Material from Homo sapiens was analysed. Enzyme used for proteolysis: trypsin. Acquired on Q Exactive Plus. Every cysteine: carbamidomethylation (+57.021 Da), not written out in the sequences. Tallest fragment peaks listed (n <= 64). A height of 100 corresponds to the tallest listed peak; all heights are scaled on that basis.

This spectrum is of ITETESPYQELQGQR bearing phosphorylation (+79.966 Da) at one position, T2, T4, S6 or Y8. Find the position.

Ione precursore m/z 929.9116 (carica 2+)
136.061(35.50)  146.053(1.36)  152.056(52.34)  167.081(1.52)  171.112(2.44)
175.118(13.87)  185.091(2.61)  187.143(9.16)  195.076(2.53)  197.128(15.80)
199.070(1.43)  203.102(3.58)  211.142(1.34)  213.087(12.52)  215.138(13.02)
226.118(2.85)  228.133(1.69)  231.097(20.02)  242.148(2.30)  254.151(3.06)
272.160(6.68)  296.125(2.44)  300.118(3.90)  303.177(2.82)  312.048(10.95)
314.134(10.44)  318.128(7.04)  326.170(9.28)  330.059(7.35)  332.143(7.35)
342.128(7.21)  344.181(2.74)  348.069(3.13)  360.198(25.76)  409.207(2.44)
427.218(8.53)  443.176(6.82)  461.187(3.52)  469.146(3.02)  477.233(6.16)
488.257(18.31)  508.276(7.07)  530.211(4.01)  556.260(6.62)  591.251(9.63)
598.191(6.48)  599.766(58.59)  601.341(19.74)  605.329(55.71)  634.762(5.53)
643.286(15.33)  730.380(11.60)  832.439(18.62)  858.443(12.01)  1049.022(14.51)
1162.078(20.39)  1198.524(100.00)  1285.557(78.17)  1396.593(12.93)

Judged by y9^2 at 599.766 and y9 at 1198.524, the fit is to Y8 and not to S6. The ions y9^2 at 599.766, y9 at 1198.524 and y10 at 1285.557 fit Y8 and not T4. Y8 accounts for y9^2 at 599.766, y9 at 1198.524 and y10 at 1285.557, which T2 cannot do. ITETESPY(+79.97)QELQGQR, with Y8 as the site.

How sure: 99%
Fragment ions:
167.081  int SP-H2O
175.118  y1
185.091  int SP
187.143  a2
197.128  b2-H2O
203.102  int TE-CO
213.087  int TE-H2O
215.138  b2
231.097  int TE
242.148  int LQ
296.125  int ESP-H2O
300.118  int TES-H2O
303.177  y2
314.134  int ESP
318.128  int TES
326.170  b3-H2O
332.143  int TET
344.181  b3
360.198  y3
427.218  b4-H2O
461.187  int TETE
469.146  int PY(+79.97)Q
488.257  y4
556.260  b5-H2O
591.251  y9-NH3^2
598.191  int PY(+79.97)QE
599.766  y9^2
601.341  y5
634.762  y10-NH3^2
643.286  y10^2
730.380  y6
858.443  y7
1198.524  y9
1285.557  y10
1396.593  y11-H2O